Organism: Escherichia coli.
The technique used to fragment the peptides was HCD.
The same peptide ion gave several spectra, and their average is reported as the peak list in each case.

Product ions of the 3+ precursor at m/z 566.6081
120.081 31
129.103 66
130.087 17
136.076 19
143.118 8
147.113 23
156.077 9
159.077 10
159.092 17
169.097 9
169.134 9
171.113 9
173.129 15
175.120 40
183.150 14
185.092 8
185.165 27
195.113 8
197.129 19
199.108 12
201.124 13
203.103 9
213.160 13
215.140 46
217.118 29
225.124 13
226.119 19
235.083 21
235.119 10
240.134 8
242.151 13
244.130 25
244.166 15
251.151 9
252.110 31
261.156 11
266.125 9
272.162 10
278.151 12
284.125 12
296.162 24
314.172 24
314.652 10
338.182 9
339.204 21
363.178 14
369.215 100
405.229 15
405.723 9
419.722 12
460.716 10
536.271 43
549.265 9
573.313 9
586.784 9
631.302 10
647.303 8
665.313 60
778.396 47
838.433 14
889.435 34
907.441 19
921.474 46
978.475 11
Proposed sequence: NHGKPADAELEMMVR (secure)
Modifications: none; Elemental formula: C70H116N22O23S2; Bond coverage: 9 of 14; Taxon: Escherichia coli
Labelled peaks: 175.120 = y1, 235.083 = b2-NH3, 252.110 = b2, 284.125 = internal PAD, 296.162 = internal AEL-H2O, 314.172 = internal AEL, 405.229 = y3, 460.716 = b9++, 536.271 = y4, 631.302 = y11++, 647.303 = b12++, 665.313 = y5, 778.396 = y6, 889.435 = y7-H2O, 907.441 = y7, 978.475 = y8